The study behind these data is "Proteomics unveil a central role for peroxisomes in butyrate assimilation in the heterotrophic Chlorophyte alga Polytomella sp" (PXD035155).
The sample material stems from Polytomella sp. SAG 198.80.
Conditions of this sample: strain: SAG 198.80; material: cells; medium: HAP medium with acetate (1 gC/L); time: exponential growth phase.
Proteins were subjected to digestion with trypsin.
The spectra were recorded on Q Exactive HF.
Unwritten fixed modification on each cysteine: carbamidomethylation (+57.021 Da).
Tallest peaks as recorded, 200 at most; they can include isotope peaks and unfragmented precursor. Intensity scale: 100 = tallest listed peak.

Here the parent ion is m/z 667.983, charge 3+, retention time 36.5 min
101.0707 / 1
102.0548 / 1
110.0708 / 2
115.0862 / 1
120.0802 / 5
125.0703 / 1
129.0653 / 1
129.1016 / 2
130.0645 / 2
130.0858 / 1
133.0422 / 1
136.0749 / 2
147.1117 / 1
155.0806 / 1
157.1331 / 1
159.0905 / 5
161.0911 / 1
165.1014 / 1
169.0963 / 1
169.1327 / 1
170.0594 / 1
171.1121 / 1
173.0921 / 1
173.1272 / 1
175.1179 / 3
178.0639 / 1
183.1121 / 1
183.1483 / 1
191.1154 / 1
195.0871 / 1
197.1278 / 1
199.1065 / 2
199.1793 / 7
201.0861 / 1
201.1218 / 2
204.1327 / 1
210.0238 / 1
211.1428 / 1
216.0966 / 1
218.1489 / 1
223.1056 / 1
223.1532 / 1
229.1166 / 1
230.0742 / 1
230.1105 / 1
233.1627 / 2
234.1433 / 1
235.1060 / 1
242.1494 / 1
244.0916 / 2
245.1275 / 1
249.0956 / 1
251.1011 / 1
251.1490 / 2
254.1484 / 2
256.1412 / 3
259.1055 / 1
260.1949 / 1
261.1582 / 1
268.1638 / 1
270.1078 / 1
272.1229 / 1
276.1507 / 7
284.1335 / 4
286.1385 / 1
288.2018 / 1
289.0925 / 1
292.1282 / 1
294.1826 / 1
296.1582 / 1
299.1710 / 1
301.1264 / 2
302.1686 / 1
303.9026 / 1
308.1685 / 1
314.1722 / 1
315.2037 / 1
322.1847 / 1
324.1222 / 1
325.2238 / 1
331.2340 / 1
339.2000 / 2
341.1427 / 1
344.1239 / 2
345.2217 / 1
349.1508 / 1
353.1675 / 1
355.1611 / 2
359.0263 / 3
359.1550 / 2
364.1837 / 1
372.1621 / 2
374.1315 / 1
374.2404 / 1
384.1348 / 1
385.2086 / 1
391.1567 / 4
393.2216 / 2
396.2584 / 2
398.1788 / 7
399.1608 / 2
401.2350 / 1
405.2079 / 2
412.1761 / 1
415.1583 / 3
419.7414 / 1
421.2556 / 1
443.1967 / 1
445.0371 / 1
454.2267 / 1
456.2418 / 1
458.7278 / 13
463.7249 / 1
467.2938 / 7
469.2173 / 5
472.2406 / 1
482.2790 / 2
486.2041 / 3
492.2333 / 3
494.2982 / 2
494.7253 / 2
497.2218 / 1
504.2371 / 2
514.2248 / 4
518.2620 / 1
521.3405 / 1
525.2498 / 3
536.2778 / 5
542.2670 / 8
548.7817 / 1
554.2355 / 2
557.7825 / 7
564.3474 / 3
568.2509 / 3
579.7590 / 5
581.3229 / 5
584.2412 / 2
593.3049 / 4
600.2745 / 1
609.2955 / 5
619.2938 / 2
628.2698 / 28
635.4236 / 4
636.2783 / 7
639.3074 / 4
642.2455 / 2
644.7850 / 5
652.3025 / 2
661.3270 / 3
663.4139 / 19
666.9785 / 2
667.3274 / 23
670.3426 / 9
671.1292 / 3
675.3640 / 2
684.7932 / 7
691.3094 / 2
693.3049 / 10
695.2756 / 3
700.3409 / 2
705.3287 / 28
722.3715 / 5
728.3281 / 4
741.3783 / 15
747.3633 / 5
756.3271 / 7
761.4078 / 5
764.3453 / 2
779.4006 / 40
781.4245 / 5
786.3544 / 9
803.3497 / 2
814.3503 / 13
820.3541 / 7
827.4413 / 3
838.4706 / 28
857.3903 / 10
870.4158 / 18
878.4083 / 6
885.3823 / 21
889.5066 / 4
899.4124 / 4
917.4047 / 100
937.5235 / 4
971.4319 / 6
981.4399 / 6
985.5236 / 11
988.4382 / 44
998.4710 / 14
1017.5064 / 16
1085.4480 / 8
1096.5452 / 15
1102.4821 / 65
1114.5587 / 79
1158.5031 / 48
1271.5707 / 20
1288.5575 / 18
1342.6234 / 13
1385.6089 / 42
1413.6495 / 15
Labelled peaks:
Q immonium	101.0707
E immonium	102.0548
H immonium	110.0708
F immonium	120.0802
Y immonium	136.0749
W immonium	159.0905
y1	175.1179
a2	199.1793
internal QDP	341.1427
y5²⁺	353.1675
internal WNA	372.1621
b3	374.2404
internal FQD	391.1567
internal PWN	398.1788
internal DPW	399.1608
y3	405.2079
internal PWNA	469.2173
y8-NH3²⁺	486.2041
y8²⁺	494.7253
y4	542.2670
y10-NH3²⁺	636.2783
internal PDYHE	642.2455
y10²⁺	644.7850
y11-NH3²⁺	684.7932
y11²⁺	693.3049
y5	705.3287
y6	820.3541
y7	917.4047
y8	988.4382
y9-NH3	1085.4480
y9	1102.4821
y10	1288.5575
y11	1385.6089
Interpretation: ILFQDPWNAPDYHETR
Certainty: confident, 99%
Monoisotopic mass: 2000.9381 Da
Cleavages seen: 11 of 15
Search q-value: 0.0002